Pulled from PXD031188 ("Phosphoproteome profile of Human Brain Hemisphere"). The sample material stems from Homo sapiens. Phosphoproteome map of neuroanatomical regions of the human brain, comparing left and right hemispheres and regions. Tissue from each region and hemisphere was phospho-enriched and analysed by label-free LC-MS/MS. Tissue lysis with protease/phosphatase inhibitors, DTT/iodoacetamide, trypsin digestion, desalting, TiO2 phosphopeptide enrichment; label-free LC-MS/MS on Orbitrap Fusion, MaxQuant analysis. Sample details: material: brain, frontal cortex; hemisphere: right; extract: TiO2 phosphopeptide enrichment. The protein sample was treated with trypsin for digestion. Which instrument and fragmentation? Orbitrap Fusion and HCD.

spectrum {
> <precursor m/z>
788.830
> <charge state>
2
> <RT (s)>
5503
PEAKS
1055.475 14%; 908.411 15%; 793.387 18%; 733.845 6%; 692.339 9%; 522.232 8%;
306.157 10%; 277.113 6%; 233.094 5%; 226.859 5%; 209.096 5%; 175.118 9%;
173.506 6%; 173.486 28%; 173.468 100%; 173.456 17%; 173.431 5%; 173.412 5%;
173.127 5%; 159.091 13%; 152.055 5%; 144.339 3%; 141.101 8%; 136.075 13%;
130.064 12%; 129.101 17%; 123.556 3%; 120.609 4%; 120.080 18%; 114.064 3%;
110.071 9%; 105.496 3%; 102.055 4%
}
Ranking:
1. APS[Phospho]WFDTGLSEMR [near certain]
PTMs: phosphorylation on S3
Chemical formula: C66H98N17O24PS
Share of listed intensity explained: 32%
From protein: Alpha-crystallin B chain (CRYAB, P02511)
Protein positions: 57-69
Taxon: Homo sapiens
Residues whose order the peaks leave open: A1-W4, G8-L9, S10-E11
What each peak is: 120.080 (immonium F) | 793.387 (y7+) | 908.411 (y8+) | 1055.475 (y9+) | 159.091 (immonium W) | 306.157 (y2+) | 692.339 (y6+) | 175.118 (y1+) | 522.232 (y4+) | 141.101 (a2+) | 102.055 (immonium E)